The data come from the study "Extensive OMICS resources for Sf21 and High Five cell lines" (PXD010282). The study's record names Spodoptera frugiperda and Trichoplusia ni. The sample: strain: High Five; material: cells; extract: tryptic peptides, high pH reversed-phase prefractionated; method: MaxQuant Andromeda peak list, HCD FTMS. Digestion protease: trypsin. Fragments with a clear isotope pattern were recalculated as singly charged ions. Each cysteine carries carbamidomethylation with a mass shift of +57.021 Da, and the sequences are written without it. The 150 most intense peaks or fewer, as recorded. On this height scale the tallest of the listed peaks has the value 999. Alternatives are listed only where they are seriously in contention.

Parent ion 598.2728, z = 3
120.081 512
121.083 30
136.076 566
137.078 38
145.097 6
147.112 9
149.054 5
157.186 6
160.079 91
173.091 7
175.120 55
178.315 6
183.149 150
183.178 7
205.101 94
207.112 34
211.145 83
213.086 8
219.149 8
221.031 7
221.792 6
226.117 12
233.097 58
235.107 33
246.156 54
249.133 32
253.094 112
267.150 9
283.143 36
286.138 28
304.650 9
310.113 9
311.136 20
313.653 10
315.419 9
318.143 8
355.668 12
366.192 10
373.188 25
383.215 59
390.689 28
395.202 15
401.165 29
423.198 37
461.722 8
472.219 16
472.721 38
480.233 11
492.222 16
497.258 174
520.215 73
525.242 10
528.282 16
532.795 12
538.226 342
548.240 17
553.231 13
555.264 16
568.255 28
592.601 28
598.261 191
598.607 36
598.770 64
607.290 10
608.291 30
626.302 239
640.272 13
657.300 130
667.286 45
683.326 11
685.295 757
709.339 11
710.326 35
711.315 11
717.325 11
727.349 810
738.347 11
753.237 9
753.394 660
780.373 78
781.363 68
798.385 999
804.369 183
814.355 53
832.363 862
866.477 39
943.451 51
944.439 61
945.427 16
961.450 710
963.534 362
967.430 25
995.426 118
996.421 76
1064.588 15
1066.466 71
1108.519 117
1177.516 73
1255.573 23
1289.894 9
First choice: HDGLDFFYATENHAR (99%)
Modifications: none; Monoisotopic mass: 1791.7965 Da; Explained intensity: 76%; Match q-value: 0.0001; Organism: Trichoplusia ni
Fragment annotation: y(1) (175.120), y(2) (246.156), y(3) (383.215), y(4) (497.258), y(4)++ (249.133), y(5) (626.302), y(5)++ (313.653), y(6) (727.349), y(7) (798.385), y(8) (961.450), y(9) (1108.519), b(2) (253.094), b(3) (310.113), b(4) (423.198), b(5) (538.226), b(6) (685.295), b(7) (832.363), b(8) (995.426), b(9) (1066.466), y(3)-NH3 (366.192), y(4)-NH3 (480.233), y(5)-H2O (608.291), y(5)-H2O++ (304.650), y(6)-H2O (709.339), y(6)-NH3 (710.326), y(6)-NH3++ (355.668), y(7)-H2O (780.373), y(7)-NH3 (781.363), y(7)-H2O++ (390.689), y(8)-H2O++ (472.219), b(5)-H2O (520.215), b(6)-H2O (667.286), b(7)-H2O (814.355), a(4) (395.202), a(6) (657.300), a(7) (804.369), a(8) (967.430), p-NH3+++ (592.601), internal AT-CO (145.097), internal AT (173.091), internal YA-CO (207.112), internal YA (235.107), internal DGL (286.138), internal DGLD (401.165), immonium F (120.081), immonium Y (136.076), immonium F M+1 (121.083), immonium Y M+1 (137.078), b(8) M+1 (996.421)